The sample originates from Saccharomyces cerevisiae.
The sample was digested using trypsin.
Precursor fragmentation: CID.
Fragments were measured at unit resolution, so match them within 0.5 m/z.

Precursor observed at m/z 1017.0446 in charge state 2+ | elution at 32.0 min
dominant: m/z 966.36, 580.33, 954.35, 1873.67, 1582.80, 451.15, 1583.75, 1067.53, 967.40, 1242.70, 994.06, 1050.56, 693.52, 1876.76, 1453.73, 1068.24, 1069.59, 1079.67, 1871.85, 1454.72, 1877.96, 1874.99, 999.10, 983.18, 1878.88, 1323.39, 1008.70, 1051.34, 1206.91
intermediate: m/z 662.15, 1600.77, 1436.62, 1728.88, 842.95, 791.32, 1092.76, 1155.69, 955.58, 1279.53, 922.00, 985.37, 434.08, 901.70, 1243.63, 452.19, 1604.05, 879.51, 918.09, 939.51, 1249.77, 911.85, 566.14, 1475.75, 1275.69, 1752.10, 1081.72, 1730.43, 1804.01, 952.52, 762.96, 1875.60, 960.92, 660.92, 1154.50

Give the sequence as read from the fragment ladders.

With m/z 1017.0446 and charge 2+, the precursor has a neutral mass of 2032.075 Da.

y ions read from the C-terminal end; the starting point is water plus a proton (19.018):
y1 451.15: +432.13 = K(+304.21)
y2 580.33: +129.18 = E
y3 693.52: +113.19 = L/I
y4 879.51: +185.99 = W
y5 966.36: +86.85 = S
y6 1079.67: +113.31 = L/I
y7 1242.70: +163.03 = Y
End of the y ladder to MH+: 790.38 = an unread stretch

b series, N-terminal end first, starting from the mass of a proton (1.007):
b 791.32: +790.31 = an unread stretch
b 954.35: +163.03 = Y
b 1067.53: +113.18 = L/I
b 1154.50: +86.97 = S
b 1453.73: +299.23 = a gap that could be L/I + W
b 1582.80: +129.07 = E
MH+ - H2O - last b ion: 432.27 = K(+304.21)

These singly charged ions give only part of the sequence: [790.31]YLSWLEK[+304.2054]. I and L are not distinguished.

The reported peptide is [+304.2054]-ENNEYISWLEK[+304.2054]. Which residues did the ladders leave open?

790.31 = [+304.2054]-ENNE (calculated 790.376)
Whole peptide: calculated 2032.073 Da, measured 2032.075.

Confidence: 99%
Peaks accounted for: 451.15 = y1, 452.19 = y1 isotope, 580.33 = y2, 693.52 = y3, 791.32 = b4, 879.51 = y4, 954.35 = b5, 966.36 = y5, 967.40 = y5 isotope, 1067.53 = b6, 1079.67 = y6, 1154.50 = b7, 1242.70 = y7, 1243.63 = y7 isotope, 1436.62 = b9-NH3, 1453.73 = b9, 1454.72 = b9 isotope, 1582.80 = b10, 1583.75 = b10 isotope